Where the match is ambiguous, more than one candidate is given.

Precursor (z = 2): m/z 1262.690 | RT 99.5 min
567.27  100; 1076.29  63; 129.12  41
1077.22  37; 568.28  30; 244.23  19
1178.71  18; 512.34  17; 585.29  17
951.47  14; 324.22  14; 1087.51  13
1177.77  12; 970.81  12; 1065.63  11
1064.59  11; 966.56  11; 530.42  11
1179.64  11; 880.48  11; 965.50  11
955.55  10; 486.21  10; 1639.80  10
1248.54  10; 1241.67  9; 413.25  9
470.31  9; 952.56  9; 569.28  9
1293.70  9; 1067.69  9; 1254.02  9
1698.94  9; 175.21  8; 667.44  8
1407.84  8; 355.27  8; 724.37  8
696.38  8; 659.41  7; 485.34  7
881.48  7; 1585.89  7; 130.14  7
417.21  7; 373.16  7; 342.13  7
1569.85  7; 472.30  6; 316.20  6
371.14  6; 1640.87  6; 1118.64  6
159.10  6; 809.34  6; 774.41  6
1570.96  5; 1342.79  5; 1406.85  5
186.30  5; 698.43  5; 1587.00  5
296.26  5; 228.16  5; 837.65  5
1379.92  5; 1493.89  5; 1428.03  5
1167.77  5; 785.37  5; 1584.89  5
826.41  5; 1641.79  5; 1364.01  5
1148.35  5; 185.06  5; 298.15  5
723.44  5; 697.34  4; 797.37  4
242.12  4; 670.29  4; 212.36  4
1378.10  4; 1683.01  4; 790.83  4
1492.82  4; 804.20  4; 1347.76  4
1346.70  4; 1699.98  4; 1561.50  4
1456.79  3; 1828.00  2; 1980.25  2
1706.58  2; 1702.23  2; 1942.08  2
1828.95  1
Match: GISDLVLKEYLDNVQLGHILER
Confidence: high, 99%
Not ruled out: none in contention
Elemental formula: C113H186N30O35
Intensity explained: 49%
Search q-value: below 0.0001
Protein match: ATP-binding cassette sub-family D member 3 (ABCD3, P28288)
Protein's organism: Homo sapiens
Precursor neutral mass: 2523.365 Da
Ion assignments:
- 567.27: b6-H2O
- 1076.29: y18(2+)
- 568.28: b6-H2O M+1
- 1178.71: y10
- 512.34: y4-H2O
- 585.29: b6
- 1177.77: y20(2+)
- 970.81: y16(2+)
- 1064.59: y9
- 530.42: y4
- 1179.64: y10 M+1
- 965.50: y8
- 955.55: b9
- 486.21: b5
- 1293.70: y11
- 1067.69: y18-H2O(2+)
- 1698.94: y14
- 175.21: y1
- 667.44: y5
- 355.27: b4-H2O
- 724.37: y6
- 417.21: y3
- 373.16: b4
- 1569.85: y13
- 1118.64: b10
- 809.34: b8-NH3
- 1570.96: y13 M+1
- 1406.85: y12
- 698.43: b7
- 785.37: y13(2+)
- 826.41: b8
- 670.29: a7
- 1347.76: b12 M+1
- 1346.70: b12
- 1699.98: y14 M+1

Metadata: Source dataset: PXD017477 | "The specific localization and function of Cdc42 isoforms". The sample originates from Homo sapiens. Sample details: strain: HEK; material: cell lysate; extract: GFP-Trap immunoprecipitation, on-bead trypsin/LysC digest; time: 2 days after transfection. Digestion of the proteins employed trypsin. Run on Orbitrap Fusion, fragmented with HCD. Fragment tolerance: 0.5 m/z.